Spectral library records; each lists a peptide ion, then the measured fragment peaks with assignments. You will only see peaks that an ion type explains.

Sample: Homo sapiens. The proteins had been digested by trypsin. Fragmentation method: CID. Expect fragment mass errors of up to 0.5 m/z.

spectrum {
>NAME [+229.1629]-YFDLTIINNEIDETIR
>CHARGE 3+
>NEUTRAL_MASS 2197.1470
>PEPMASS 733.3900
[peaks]
(288.26, 13) <y2>
(389.33, 31) <y3>
(518.23, 38) <y4>
(552.50, 25) <y9 2+>
(609.06, 45) <y10 2+>
(615.26, 12) <y5-H2O>
(633.24, 78) <y5>
(634.24, 32) <y5 isotope>
(662.62, 60) <b9 2+>
(726.90, 23) <b10 2+>
(746.31, 90) <y6>
(768.35, 18) <b4>
(783.77, 56) <b11 2+>
(851.40, 40) <b5-H2O>
(852.41, 17) <b5-H2O isotope>
(869.33, 49) <b5>
(870.48, 21) <b5 isotope>
(875.35, 26) <y7>
(876.37, 15) <y7 isotope>
(905.88, 20) <b13 2+>
(956.13, 32) <b14 2+>
(972.39, 15) <y8-NH3>
(982.50, 100) <b6>
(983.55, 80) <b6 isotope>
(989.49, 36) <y8>
(990.46, 20) <y8 isotope>
(1003.73, 52) <b15-H2O 2+>
(1095.60, 42) <b7>
(1103.57, 54) <y9>
(1104.53, 28) <y9 isotope>
}
Chance of being right: 99%

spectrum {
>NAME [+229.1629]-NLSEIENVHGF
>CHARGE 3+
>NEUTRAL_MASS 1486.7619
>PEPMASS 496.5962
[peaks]
(351.58, 14) <y6 2+>
(360.12, 21) <y3>
(393.82, 63) <b5 2+>
(408.27, 99) <y7 2+>
(458.54, 36) <b6 2+>
(459.15, 21) <y4>
(472.77, 8) <y8 2+>
(490.55, 26) <precursor-H2O 3+>
(544.33, 17) <b3>
(564.89, 16) <b8 2+>
(573.22, 49) <y5>
(673.32, 100) <b4>
(702.22, 69) <y6>
(703.21, 41) <y6 isotope>
(815.34, 13) <y7>
}
Chance of being right: 99%